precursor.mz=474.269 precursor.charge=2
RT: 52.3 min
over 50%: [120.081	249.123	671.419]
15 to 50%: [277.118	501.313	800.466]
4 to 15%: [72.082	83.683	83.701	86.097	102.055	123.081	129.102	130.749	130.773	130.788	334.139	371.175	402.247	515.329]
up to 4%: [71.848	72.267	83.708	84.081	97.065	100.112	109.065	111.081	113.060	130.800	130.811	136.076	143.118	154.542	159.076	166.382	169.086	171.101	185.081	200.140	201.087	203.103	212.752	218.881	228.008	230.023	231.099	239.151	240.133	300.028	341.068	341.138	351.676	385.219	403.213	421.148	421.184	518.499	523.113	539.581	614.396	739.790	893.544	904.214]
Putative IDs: {"FEGIVRQV": "80%", "FEGLVNLR": "20%"}
Neutral mass: 946.523 Da
Peaks accounted for for the first candidate: Imm-V = 72.082, Imm-L/I = 86.097, Imm-E = 102.055, Imm-F = 120.081, a(2) = 249.123, b(2) = 277.118, b(3) = 334.139, y(3)-NH3 = 385.219, y(3) = 402.247, y(4) = 501.313, y(5) = 614.396, y(6) = 671.419, y(7) = 800.466

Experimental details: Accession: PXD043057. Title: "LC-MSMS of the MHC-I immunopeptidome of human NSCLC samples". The material is from Homo sapiens. Conditions of this sample: material: lung tumor tissue; clinical group: non-small cell lung carcinoma; extract: MHC class I immunoprecipitation (W6/32), eluted peptides. The samples were not digested with a protease. Which instrument? orbitrap.